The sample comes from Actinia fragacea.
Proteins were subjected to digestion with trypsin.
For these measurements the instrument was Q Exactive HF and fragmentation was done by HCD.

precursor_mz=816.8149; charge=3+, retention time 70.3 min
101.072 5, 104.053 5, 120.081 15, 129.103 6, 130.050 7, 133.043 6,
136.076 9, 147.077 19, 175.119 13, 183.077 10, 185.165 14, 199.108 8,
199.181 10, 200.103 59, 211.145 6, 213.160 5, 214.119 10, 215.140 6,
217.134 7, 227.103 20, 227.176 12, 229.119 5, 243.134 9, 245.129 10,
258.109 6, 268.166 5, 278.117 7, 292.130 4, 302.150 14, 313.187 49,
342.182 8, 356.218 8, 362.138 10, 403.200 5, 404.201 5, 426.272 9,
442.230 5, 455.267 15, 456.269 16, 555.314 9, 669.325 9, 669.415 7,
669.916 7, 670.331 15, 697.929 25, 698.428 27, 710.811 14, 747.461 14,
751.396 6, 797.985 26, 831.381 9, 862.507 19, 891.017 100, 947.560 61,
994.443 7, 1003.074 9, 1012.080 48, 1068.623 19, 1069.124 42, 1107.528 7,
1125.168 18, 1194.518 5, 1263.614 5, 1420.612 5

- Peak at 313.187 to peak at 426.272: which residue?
  Delta = 113.085; match: leucine or isoleucine (L/I) (residue mass 113.084).

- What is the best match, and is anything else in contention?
  #1 AQLLELGETVGPVTATTRPLLLR: 99%

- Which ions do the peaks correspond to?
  {"Q immonium": 101.072, "y1": 175.119, "b2-NH3": 183.077, "int. LL-CO": 199.181, "b2": 200.103, "int. PL": 211.145, "int. LE-CO": 215.140, "int. LL": 227.176, "int. LE": 243.134, "b3": 313.187, "int. LLE": 356.218, "b4": 426.272, "b5": 555.314, "y12(2+)": 669.415, "y12(2+) M+1": 669.916, "y13(2+)": 697.929, "y13(2+) M+1": 698.428, "y14(2+)": 747.461, "y15(2+)": 797.985, "y16(2+)": 862.507, "y17(2+)": 891.017, "y18(2+)": 947.560, "y19-H2O(2+)": 1003.074, "y19(2+)": 1012.080, "y20(2+)": 1068.623, "y20(2+) M+1": 1069.124, "y21(2+)": 1125.168}

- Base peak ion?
  The ion y17(2+) gives the peak at m/z 891.017; it corresponds to the last 17 residues (GETVGPVTATTRPLLLR), charge 2+.

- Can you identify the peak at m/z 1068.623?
  m/z 1068.623 is assigned as y20(2+), that is, the last 20 residues (LELGETVGPVTATTRPLLLR), charge 2+.

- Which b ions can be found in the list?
  b2, b3, b4 and b5.

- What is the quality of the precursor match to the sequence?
  The expected m/z is 816.8110, making the error +4.8 ppm.